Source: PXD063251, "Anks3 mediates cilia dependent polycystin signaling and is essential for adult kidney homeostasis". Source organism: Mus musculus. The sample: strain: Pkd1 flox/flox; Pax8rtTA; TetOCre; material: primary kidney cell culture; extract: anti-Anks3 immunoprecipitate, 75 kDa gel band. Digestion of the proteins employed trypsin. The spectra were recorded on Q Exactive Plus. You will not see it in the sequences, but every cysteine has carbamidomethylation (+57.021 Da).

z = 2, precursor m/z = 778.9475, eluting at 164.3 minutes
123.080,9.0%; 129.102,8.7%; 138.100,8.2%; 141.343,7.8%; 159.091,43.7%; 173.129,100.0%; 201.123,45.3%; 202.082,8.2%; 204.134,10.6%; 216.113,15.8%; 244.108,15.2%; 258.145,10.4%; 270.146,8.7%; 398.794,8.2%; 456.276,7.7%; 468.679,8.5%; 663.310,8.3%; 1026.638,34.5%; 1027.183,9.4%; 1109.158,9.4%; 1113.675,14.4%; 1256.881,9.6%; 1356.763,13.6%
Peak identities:
m/z 129.102: y_1-H2O
m/z 159.091: imm. W
m/z 173.129: a_2
m/z 201.123: b_2
m/z 204.134: y_2
m/z 216.113: internal-GW-CO
m/z 244.108: internal-GW
m/z 258.145: b_3
m/z 1026.638: y_10
m/z 1113.675: y_11
m/z 1356.763: y_13
Assignment: TVGWSPLMLAALLGK (90%)
Formula: C73H121N17O18S
Calculated monoisotopic mass: 1555.8796 Da
Error: +0.5 ppm
Cleavages seen: 5 of 14
Protein: Ankyrin repeat and SAM domain-containing protein 6 (Anks6, Q6GQX6)
Precursor neutral mass: 1555.880 Da